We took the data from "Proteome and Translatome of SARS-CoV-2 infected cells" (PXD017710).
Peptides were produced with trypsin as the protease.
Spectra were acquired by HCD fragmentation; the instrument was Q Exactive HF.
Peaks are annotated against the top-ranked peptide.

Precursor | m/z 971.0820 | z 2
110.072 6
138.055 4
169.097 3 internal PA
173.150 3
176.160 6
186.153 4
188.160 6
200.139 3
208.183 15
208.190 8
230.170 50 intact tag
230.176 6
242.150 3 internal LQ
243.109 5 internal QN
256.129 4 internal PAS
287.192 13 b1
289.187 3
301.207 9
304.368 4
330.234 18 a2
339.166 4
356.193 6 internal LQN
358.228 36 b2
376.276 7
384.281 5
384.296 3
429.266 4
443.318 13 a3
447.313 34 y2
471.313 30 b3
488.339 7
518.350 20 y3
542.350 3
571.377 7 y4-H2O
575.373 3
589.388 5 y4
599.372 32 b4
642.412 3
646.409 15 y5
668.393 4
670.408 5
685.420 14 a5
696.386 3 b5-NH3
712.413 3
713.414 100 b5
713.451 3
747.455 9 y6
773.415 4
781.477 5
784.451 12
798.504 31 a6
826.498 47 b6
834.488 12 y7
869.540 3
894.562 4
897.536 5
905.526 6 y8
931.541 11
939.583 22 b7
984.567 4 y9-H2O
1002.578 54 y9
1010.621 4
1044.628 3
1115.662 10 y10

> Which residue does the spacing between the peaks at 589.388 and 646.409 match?
The interval measures 57.021 and matches glycine (G), residue mass 57.021.

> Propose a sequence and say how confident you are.
[TMT6plex]-GALQNIIPASTGAAK[TMT6plex]A
Reliability: 99%

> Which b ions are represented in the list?
b1, b2, b3, b4, b5, b6 and b7.

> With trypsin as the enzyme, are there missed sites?
No cut occurred after K15, so the count is 1.

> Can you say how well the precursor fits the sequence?
The m/z calculates to 971.0803, so the error is +1.7 ppm.

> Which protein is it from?
Glyceraldehyde-3-phosphate dehydrogenase (GAPDH, P04406), residues 201 to 216.